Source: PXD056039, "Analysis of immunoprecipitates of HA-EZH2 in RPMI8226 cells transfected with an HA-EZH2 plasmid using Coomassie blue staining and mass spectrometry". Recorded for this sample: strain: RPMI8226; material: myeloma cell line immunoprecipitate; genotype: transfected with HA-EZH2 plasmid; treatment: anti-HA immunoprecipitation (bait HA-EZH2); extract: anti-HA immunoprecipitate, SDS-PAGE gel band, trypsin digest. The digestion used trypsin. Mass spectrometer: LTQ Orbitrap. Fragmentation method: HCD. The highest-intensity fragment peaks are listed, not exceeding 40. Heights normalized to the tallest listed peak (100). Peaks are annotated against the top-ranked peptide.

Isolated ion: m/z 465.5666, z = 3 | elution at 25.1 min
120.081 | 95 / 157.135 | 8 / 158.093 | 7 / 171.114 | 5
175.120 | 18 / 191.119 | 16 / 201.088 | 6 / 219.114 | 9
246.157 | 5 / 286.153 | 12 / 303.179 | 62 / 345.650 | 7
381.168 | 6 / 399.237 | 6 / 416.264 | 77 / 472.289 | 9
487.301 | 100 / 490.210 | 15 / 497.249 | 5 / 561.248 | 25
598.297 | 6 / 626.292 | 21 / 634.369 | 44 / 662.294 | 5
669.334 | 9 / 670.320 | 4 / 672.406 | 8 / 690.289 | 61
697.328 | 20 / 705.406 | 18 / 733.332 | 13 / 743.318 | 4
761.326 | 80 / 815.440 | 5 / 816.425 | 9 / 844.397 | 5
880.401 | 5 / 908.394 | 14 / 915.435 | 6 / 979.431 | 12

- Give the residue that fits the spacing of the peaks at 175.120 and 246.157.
  The match is alanine (A): gap 71.037, residue mass 71.037.

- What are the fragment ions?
  175.120 y1, 246.157 y2, 303.179 y3, 416.264 y4, 487.301 y5, 634.369 y6, 705.406 y7, 490.210 b4, 561.248 b5, 690.289 b6, 345.650 b6++, 761.326 b7, 381.168 b7++, 908.394 b8, 979.431 b9, 158.093 y1-NH3, 286.153 y3-NH3, 399.237 y4-NH3, 497.249 b5-CH4SO, 626.292 b6-CH4SO, 697.328 b7-CH4SO, 743.318 b7-H2O, 844.397 b8-CH4SO, 915.435 b9-CH4SO, 662.294 a6, 733.332 a7, 880.401 a8, 171.114 int IG, 191.119 int AF-CO, 201.088 int EA, 219.114 int AF, 120.081 immonium F

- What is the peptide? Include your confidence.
  * M(ox)RGEAEAFAIGAR: 99%

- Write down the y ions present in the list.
  y1, y2, y3, y4, y5, y6 and y7.

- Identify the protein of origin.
  Flotillin-1 (FLOT1, O75955), residues 318 to 330.

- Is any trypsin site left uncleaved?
  1, after R2.